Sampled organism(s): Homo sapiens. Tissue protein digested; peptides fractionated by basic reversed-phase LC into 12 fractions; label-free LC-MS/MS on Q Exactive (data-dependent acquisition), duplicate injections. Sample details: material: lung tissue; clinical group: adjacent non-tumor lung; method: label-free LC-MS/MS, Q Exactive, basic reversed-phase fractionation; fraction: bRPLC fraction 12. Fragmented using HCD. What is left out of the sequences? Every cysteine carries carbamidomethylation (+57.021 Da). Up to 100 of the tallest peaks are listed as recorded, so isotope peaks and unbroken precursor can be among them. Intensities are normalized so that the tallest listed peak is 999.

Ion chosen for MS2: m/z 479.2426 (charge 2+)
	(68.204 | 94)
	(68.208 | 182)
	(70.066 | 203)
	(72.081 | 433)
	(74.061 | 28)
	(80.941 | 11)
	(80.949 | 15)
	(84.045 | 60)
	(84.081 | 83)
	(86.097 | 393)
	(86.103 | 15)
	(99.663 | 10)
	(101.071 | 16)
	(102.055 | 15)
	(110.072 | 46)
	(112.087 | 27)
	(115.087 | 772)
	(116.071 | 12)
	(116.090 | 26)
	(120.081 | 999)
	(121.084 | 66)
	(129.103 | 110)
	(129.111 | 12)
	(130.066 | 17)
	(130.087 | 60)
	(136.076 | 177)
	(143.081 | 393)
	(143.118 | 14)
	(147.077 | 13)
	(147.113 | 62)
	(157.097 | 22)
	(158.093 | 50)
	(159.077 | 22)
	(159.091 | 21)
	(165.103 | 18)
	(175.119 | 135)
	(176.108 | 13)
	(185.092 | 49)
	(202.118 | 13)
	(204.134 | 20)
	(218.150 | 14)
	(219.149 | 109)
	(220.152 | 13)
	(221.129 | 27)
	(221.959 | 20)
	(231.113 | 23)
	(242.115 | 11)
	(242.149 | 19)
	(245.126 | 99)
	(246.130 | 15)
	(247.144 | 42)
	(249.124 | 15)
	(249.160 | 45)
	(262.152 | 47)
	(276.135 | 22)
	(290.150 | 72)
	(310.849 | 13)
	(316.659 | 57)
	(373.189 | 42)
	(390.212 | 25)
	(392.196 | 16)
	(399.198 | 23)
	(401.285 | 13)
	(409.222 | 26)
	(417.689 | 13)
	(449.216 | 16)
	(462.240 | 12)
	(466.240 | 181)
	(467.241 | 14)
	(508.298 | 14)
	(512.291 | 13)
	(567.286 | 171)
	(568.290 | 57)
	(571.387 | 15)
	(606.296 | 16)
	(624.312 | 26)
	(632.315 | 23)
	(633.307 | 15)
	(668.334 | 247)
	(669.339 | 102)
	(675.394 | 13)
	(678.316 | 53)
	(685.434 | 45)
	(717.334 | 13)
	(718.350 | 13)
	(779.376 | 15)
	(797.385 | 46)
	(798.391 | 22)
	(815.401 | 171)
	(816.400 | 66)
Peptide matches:
1. [+43.0058]-VFTTGFSR [confident]
PTMs: carbamylation on the N-terminus | Formula: C43H64N12O13 | Calculated mass: 956.4716 Da | Precursor error: -1.0 ppm | Backbone bonds with an ion: 7 of 7 | Observed mass: 956.471 Da | Residues the ladder does not order: none
Labelled peaks:
- 72.081: Imm-V
- 74.061: Imm-T
- 112.087: Imm-R-NH3
- 115.087: a1
- 116.090: a1 M+1
- 120.081: Imm-F
- 121.084: Imm-F M+1
- 143.081: b1
- 158.093: y1-NH3
- 159.077: internal TG
- 175.119: y1
- 221.129: internal FT-CO
- 231.113: internal FT-H2O
- 245.126: y2-NH3
- 246.130: y2-NH3 M+1
- 249.124: internal FT
- 262.152: y2
- 290.150: b2
- 373.189: b3-H2O
- 392.196: y3-NH3
- 399.198: y7-H2O++
- 409.222: y3
- 449.216: y4-NH3
- 466.240: y4
- 467.241: y4 M+1
- 567.286: y5
- 568.290: y5 M+1
- 668.334: y6
- 669.339: y6 M+1
- 678.316: b6-H2O
- 797.385: y7-H2O
- 798.391: y7-H2O M+1
- 815.401: y7
- 816.400: y7 M+1